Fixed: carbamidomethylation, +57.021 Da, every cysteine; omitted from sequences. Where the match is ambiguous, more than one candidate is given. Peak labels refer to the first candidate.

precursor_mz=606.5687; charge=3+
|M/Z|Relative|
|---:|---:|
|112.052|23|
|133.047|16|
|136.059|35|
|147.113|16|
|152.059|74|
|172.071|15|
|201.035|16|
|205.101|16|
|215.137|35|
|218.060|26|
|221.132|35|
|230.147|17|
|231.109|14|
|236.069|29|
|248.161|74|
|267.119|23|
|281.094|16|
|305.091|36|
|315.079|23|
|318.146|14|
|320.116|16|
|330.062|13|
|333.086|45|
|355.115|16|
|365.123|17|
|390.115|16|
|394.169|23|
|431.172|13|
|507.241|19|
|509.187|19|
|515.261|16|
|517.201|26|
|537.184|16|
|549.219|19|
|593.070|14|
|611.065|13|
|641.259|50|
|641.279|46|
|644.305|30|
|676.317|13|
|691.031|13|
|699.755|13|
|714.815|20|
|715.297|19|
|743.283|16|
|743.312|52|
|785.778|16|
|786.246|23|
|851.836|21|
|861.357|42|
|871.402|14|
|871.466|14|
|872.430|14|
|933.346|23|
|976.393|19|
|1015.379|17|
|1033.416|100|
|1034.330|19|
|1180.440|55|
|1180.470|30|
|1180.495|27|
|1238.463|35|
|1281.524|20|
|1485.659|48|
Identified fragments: 147.113: y1+ +K | 248.161: y2+ +T | 507.241: y5+ +GSD | 644.305: y6+ +H | 861.357: y8+ +GC | 431.172: y8++ | 976.393: y9+ +D | 1033.416: y10+ +G | 517.201: y10++ | 1180.470: y11+ +F | 1281.524: y12+ +T | 641.259: y12++ | 743.312: y14++ +GF | 549.219: y15+++ +C | 851.836: y16++ +G | 333.086: b3+ +N[Deamidated]GC | 390.115: b4+ +G | 537.184: b5+ +F | 785.778: b15++ | 230.147: y2-H2O+ | 1015.379: y10-H2O+ | 315.079: b3-H2O+ | 305.091: a3+ | 509.187: a5+ | 218.060: internal GC
Likeliest peptide: N[Deamidated]GCGFTFGDGCHGSDTK - 95%
Elemental formula: C73H104N22O29S2 | Mass error: +3.4 ppm | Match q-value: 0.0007 | Protein: Respiratory nitrate reductase 1 beta chain (narH, P11349) | Location: 474-490 | Species: Escherichia coli

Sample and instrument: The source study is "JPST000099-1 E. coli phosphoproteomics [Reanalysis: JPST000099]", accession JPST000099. Species of origin: Escherichia coli. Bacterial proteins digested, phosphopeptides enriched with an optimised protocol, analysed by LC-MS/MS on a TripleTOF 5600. Conditions of this sample: extract: phosphopeptide enrichment. Peptides were generated by digestion with trypsin. Spectra were acquired on TripleTOF 5600.